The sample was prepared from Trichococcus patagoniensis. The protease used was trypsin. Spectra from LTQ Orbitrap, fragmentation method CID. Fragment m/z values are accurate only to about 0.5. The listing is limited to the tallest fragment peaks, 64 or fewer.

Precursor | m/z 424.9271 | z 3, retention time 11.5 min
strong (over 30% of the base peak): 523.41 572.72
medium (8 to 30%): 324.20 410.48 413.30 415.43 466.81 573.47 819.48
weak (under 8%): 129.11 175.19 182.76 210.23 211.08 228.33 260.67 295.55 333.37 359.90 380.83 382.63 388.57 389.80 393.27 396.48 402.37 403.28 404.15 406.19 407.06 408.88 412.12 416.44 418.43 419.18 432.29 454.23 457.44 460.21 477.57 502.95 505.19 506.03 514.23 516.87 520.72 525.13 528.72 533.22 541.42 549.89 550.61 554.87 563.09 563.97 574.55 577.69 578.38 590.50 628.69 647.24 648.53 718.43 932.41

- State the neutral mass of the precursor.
  Neutral mass = 3 × (m/z − 1.00728) = 1271.759 Da.

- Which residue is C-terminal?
  Arginine, written R.

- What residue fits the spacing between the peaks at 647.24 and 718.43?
  The two peaks differ by 71.19; this matches alanine (A), residue mass 71.04.

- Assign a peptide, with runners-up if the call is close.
  KVLITAGGTKER - 0.99

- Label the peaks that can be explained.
  523.41 y10++, 572.72 y11++, 415.43 y3-NH3+, 466.81 y9++, 410.48 y8++, 819.48 y8+, 647.24 y6+, 359.90 y7++, 718.43 y7+, 419.18 prec-H2O+++, 416.44 y3-NH3+ 13C, 175.19 y1+, 210.23 b2-H2O+, 932.41 y9+, 432.29 y3+

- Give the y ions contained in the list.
  y1, y3, y6, y7, y8, y9, y10 and y11.

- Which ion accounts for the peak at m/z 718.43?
  That peak, m/z 718.43, is y7+: the last 7 residues (AGGTKER), charge 1+.

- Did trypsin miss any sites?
  Uncut after K1 and K10; total 2.

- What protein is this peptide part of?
  Coenzyme A biosynthesis bifunctional protein CoaBC (coaBC, A0A2T5IL40), residues 192 to 203.